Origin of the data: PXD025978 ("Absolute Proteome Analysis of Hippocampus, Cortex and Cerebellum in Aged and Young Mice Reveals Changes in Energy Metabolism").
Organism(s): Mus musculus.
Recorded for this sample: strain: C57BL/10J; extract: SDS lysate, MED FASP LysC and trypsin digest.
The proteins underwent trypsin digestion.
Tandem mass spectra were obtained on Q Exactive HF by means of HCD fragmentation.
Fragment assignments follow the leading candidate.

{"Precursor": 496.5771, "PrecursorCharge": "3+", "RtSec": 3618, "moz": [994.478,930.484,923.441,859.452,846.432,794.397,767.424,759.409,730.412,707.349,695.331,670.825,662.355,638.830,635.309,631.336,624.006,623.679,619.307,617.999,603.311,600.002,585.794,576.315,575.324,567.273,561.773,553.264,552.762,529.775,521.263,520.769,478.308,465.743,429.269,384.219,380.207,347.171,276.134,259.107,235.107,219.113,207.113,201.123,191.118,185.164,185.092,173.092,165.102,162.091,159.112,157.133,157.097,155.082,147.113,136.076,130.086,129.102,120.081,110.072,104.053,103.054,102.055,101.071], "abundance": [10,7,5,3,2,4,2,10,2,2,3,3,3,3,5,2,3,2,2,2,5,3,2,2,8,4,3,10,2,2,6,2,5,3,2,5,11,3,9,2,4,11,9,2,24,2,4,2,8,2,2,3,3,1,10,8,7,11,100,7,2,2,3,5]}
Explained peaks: y1 147.113; y5 695.331; y6 794.397; y7 923.441; y8 994.478; y9^2 561.773; y10^2 635.309; y11^2 670.825; b2 219.113; y1-H2O 129.102; y1-NH3 130.086; y5-CH4SO 631.336; y8-CH4SO 930.484; y9-CH4SO^2 529.775; y9-H2O^2 552.762; y9-NH3^2 553.264; y10-CH4SO^2 603.311; y11-CH4SO^2 638.830; a2 191.118; int FQ 276.134; int AFQ 347.171; immonium Q 101.071; immonium E 102.055; immonium M 104.053; immonium F 120.081
Likeliest peptide: FAFQAEVNRMM[Oxidation]K
P(correct): 55%
Next best: FAFQAEVNRM[Oxidation]MK 45%
Too few site-determining ions to place the modification firmly.
From protein: Endoplasmin (Hsp90b1, P08113) | Protein positions: 76-87 | Neutral mass: 1486.709 Da